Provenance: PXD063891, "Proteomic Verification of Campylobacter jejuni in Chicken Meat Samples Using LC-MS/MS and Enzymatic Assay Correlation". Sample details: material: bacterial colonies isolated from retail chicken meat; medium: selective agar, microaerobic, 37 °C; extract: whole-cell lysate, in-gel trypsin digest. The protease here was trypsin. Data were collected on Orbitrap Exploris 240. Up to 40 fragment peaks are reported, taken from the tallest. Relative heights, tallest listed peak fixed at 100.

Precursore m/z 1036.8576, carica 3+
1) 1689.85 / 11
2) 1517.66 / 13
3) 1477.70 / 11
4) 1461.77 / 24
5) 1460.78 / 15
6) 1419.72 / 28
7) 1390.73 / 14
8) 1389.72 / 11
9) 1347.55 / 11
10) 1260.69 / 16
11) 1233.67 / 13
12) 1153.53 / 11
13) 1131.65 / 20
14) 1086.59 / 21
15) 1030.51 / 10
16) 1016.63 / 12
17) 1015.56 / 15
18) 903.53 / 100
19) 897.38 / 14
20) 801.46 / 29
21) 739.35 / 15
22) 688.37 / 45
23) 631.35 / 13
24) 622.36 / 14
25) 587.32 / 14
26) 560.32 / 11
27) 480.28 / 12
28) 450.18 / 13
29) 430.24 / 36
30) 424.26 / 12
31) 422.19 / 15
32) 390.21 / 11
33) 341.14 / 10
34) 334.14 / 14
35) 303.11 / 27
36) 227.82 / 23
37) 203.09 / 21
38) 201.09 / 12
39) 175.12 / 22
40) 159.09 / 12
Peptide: VVSGGRGVGSEESFELVGEFADVLGAAVGASR
Certainty: probable
Runners-up: none
PTMs: none | Chemical formula: C134H214N38O47 | Theoretical neutral mass: 3107.5524 Da | Cleavages seen: 11 of 31 | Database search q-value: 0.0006
Fragment assignments: y1 at 175.12, internal-GEF at 334.14, y4 at 390.21, y6 at 560.32, y7 at 631.35, y8 at 688.37, b15++ at 739.35, y9 at 801.46, y11 at 1015.56, y12 at 1086.59, y13 at 1233.67, y15 at 1419.72, b15 at 1477.70, b17 at 1689.85